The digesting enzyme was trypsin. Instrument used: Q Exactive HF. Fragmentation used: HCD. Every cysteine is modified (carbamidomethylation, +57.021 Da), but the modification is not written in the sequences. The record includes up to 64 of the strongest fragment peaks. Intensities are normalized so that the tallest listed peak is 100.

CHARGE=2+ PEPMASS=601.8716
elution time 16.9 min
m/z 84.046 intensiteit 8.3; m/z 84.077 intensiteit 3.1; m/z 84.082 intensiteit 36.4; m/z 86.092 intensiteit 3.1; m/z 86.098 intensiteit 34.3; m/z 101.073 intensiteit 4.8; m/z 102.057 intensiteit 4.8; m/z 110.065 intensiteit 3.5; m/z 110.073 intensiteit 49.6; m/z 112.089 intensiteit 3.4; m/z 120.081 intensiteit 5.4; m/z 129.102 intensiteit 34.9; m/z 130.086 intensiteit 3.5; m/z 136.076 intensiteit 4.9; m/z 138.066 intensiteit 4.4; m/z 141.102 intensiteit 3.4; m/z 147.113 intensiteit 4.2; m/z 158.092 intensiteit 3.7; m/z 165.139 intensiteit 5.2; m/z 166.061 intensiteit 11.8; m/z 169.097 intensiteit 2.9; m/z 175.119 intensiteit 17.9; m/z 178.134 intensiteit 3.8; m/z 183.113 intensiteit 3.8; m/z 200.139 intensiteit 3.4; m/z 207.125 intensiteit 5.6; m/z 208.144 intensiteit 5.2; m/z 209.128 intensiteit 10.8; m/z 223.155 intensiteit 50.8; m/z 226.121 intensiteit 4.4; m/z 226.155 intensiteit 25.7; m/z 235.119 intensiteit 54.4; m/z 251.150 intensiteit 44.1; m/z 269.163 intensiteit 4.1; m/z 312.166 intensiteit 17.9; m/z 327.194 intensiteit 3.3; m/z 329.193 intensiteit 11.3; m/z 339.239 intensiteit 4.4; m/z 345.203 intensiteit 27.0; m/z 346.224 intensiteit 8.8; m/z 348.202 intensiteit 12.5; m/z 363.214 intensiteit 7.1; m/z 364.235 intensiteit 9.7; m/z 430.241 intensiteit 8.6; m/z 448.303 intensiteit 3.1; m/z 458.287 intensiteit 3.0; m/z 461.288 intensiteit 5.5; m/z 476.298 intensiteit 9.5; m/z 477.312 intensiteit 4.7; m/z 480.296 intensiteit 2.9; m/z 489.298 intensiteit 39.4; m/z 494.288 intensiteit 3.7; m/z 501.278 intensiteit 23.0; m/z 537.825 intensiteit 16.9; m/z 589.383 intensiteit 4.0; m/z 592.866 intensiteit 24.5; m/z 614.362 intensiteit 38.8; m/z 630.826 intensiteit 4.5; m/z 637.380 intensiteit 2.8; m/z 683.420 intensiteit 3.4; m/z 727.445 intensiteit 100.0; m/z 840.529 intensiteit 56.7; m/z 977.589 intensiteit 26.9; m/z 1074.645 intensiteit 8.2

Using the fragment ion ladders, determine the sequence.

A neutral mass of 1201.729 Da follows from the precursor at m/z 601.8716 with charge 2+.

The y ions, taken from the C-terminus, build up from water plus a proton (19.018):
y1 175.119: +156.101 = R
y3 329.193: +154.074 = possibly G + P (order not shown)
y4 430.241: +101.048 = T
y5 501.278: +71.037 = A
y6 614.362: +113.084 = L/I
y7 727.445: +113.083 = L/I
y8 840.529: +113.084 = L/I
y9 977.589: +137.060 = H
y10 1074.645: +97.056 = P
The last y ion falls 128.09 short of MH+, which corresponds to K

Start at 1.007 (a proton) and follow the b series from the N-terminus:
b2 226.155: +225.148 = possibly K + P (order not shown)
b3 363.214: +137.059 = H
b4 476.298: +113.084 = L/I
b5 589.383: +113.085 = L/I

Together the steps give KPHLLLAT(154.074 Da)R, with each open stretch written as its mass. Read L as L or I.

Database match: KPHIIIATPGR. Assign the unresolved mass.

154.074: PG, 154.074 by calculation
Its calculated mass is 1201.730 Da, and the precursor gives 1201.729.

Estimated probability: 99%
Fragment assignments: 727.445 y7; 840.529 y8; 235.119 int(PH); 223.155 int(HI-CO); 110.073 H immonium; 251.150 int(HI); 489.298 y9 2+; 614.362 y6; 86.098 L/I immonium; 345.203 b3-H2O; 977.589 y9; 226.155 b2; 592.866 precursor-H2O 2+; 501.278 y5; 175.119 y1; 312.166 y3-NH3; 537.825 y10 2+; 348.202 int(PHI); 329.193 y3; 209.128 b2-NH3; 364.235 int(HII); 476.298 b4; 430.241 y4; 1074.645 y10; 363.214 b3; 207.125 int(PH-CO); 461.288 int(PHII); 208.144 b2-H2O; 589.383 b5; 158.092 y1-NH3; 112.089 R-NH3 immonium; 448.303 a4; 458.287 b4-H2O; 480.296 y9-H2O 2+